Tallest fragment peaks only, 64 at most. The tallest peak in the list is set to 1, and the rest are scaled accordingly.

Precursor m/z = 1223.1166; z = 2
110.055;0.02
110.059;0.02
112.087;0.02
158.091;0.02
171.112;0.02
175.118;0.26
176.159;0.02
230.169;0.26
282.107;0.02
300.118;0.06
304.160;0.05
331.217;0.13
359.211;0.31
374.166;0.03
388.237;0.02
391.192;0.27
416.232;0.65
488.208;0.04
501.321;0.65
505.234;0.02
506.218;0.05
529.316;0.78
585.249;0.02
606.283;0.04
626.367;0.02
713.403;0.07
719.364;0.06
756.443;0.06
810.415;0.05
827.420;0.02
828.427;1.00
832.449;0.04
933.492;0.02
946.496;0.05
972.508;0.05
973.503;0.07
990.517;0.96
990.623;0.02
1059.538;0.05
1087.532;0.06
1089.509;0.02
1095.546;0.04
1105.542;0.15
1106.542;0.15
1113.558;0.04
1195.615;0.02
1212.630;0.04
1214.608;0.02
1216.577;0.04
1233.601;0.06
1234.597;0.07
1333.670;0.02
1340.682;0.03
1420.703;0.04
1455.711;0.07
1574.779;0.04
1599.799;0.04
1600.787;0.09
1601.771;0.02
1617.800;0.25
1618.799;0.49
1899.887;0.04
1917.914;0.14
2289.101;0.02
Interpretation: (+229.16)-EGLPSDPTSVQN(+0.98)GTILTNSER
ID confidence: 0.99
Close rivals: none
PTMs: a TMT 6/10/11-plex tag on the N-terminus and deamidation on N12 | Formula: C99[13C]4H170N27[15N]O40 | Precursor error: -1.9 ppm | Backbone bonds with an ion: 18 of 20 | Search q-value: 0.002 | Measured neutral mass: 2444.219 Da | Residues the ladder does not order: P7-S9
Annotated peaks: 175.118 = y1 +R; 304.160 = y2 +E; 391.192 = y3 +S; 505.234 = y4 +N; 606.283 = y5 +T; 719.364 = y6 +L; 832.449 = y7 +I; 933.492 = y8 +T; 990.517 = y9 +G; 1105.542 = y10 +N(+0.98); 1233.601 = y11 +Q; 1617.800 = y15; 359.211 = b1 +(+229.16)-E; 416.232 = b2 +G; 529.316 = b3 +L; 626.367 = b4 +P; 713.403 = b5 +S; 828.427 = b6 +D; 1113.558 = b9 +PTS; 1212.630 = b10 +V; 1340.682 = b11 +Q; 1455.711 = b12 +N(+0.98); 158.091 = y1-NH3; 374.166 = y3-NH3; 488.208 = y4-NH3; 972.508 = y9-H2O; 1087.532 = y10-H2O; 1216.577 = y11-NH3; 1599.799 = y15-H2O; 1600.787 = y15-NH3; 1899.887 = y18-NH3; 810.415 = b6-H2O; 1095.546 = b9-H2O; 331.217 = a1; 388.237 = a2; 501.321 = a3; 1214.608 = p-NH3++; 171.112 = internal-GL; 282.107 = internal-PSD-H2O; 300.118 = internal-PSD; 585.249 = internal-PSDPTS; 112.087 = imm(R-NH3); 230.169 = tag ion; 1106.542 = y10 isotope; 1234.597 = y11 isotope

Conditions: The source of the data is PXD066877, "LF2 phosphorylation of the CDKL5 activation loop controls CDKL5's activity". The origin of the sample is Chlamydomonas reinhardtii. Conditions of this sample: method: TMT 6-plex, Q Exactive Plus. The peptides come from proteins digested with trypsin. Peptides were fragmented with HCD.